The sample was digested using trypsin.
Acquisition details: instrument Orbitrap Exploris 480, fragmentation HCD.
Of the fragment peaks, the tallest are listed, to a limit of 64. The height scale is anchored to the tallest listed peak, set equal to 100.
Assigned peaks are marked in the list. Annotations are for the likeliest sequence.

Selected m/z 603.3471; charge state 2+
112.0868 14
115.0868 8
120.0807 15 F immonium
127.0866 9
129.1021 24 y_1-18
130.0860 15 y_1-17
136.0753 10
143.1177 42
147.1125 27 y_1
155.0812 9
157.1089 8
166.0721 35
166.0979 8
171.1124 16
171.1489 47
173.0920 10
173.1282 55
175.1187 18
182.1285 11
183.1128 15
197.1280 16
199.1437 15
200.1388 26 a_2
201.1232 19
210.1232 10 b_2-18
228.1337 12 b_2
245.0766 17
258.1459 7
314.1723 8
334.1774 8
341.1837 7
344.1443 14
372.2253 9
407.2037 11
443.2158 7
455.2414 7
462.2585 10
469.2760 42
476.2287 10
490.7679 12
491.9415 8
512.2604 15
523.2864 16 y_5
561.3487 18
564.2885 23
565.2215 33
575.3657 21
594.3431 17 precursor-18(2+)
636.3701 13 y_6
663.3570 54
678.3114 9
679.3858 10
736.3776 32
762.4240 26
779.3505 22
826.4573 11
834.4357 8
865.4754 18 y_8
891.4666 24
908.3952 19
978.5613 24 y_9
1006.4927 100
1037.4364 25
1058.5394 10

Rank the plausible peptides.
QVLTQLGATFK 0.99

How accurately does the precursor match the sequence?
The computed m/z is 603.3481; the error is therefore -1.6 ppm.

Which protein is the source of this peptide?
Glutaredoxin domain-containing protein (HID58_084756, A0ABQ7XKL9, Brassica napus), residues 35 to 45 (other genes whose proteins hold it: 1).